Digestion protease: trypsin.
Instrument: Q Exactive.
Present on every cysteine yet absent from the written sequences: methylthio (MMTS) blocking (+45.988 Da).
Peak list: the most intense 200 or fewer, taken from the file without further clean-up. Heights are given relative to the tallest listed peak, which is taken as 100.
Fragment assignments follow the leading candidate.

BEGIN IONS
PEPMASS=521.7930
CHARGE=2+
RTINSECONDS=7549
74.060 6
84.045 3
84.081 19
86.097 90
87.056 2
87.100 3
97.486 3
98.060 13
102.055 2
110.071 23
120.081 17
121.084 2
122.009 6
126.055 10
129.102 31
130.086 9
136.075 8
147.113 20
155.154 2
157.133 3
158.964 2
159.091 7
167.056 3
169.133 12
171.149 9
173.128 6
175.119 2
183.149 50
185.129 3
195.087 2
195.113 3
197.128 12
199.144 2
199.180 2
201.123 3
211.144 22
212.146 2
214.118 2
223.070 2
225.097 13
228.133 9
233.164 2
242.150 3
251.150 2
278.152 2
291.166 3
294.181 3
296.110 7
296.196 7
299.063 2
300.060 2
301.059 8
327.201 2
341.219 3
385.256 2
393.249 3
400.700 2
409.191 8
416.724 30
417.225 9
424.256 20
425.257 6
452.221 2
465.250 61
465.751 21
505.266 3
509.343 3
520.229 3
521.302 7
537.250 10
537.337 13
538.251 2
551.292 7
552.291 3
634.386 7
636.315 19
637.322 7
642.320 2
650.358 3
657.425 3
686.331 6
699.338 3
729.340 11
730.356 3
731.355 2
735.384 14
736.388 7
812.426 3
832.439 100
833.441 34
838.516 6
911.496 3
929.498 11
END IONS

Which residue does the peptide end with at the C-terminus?
Residue: lysine (K).

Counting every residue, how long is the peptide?
Its length is 9 residues.

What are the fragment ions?
84.045 imm Q-NH3, 84.081 imm K-NH3, 86.097 imm L/I, 87.100 imm L/I 13C, 129.102 y1-H2O, 130.086 y1-NH3, 147.113 y1, 169.133 internal PV-CO, 171.149 internal VV-CO, 183.149 a2, 195.113 internal PP, 197.128 internal PV, 199.144 internal VV, 211.144 b2, 212.146 b2 13C, 228.133 internal VQ, 242.150 internal QL, 294.181 internal PPV, 296.110 y2, 296.196 internal PVV, 327.201 internal VVQ, 341.219 internal VQL, 393.249 internal PPVV, 409.191 y3, 416.724 y7++, 417.225 y7++ 13C, 424.256 internal PVVQ, 425.257 internal PVVQ 13C, 465.250 y8++, 465.751 y8++ 13C, 537.250 y4, 537.337 internal PVVQL, 538.251 y4 13C, 634.386 b6, 636.315 y5, 637.322 y5 13C, 686.331 internal PVVQLC, 735.384 y6, 736.388 y6 13C, 832.439 y7, 833.441 y7 13C, 929.498 y8

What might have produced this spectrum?
IPPVVQLCK
P(correct): 0.99
Also possible: n/a

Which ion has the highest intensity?
The m/z 832.439 peak is y7, meaning the last 7 residues (PVVQLCK), charge 1+.